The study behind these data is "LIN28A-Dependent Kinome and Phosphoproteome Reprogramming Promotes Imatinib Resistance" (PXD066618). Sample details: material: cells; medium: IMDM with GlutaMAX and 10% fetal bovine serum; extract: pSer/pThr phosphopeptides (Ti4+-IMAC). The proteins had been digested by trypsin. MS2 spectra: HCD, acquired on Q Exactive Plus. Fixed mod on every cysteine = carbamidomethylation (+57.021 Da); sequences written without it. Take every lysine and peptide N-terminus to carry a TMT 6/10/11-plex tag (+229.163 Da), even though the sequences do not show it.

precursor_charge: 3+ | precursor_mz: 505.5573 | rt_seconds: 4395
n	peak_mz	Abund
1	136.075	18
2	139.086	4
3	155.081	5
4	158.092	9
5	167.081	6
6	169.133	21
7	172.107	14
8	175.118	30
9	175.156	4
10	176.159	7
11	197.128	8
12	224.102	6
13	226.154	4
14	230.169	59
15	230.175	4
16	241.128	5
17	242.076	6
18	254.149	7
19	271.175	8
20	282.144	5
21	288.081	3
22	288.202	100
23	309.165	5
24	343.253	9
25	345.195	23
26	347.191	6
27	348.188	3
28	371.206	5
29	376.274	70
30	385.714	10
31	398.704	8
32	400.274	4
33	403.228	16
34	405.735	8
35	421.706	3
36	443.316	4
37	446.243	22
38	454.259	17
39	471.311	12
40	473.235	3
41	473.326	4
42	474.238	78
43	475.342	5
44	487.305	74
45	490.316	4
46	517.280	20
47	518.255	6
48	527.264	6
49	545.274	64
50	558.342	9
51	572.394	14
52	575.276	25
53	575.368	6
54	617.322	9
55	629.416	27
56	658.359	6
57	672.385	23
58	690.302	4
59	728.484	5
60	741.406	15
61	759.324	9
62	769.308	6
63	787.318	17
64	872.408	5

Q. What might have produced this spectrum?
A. DEALS[+79.9663]DGDDLR
Probability correct: 99%
Other candidates: -

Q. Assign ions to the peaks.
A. 288.202 is y2; 474.238 is b2; 545.274 is b3; 230.169 is whole tag; 175.118 is y1; 575.276 is y5; 345.195 is b1; 446.243 is a2; 517.280 is a3; 403.228 is y3; 759.324 is y7-H3PO4; 158.092 is y1-NH3; 271.175 is y2-NH3; 527.264 is b3-H2O; 658.359 is b4; 518.255 is y4; 872.408 is y8-H3PO4; 690.302 is y6; 288.081 is internal-DGD

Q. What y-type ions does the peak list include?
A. y1, y2, y3, y4, y5 and y6.

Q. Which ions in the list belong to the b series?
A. b1, b2, b3 and b4.

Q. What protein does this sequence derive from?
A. DNA repair protein complementing XP-C cells (XPC, Q01831), residues 90 to 100.